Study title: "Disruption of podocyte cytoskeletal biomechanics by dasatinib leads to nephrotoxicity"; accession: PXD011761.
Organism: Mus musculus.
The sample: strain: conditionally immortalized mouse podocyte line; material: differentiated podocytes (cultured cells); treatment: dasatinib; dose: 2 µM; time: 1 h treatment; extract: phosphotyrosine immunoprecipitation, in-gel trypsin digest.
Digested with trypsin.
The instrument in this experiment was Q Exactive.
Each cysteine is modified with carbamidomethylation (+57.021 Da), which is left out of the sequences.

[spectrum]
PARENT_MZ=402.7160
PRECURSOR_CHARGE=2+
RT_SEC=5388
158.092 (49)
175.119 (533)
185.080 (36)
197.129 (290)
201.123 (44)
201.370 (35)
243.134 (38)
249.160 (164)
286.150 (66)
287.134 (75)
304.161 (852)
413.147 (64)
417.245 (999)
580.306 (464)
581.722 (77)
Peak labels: {"y1 +R": 175.119, "y2 +E": 304.161, "y3 +I": 417.245, "y1-NH3": 158.092, "y2-H2O": 286.150, "y2-NH3": 287.134, "internal SI": 201.123, "internal IE": 243.134}
Putative peptide: ATQSIER (75%)
Neutral mass: 803.417 Da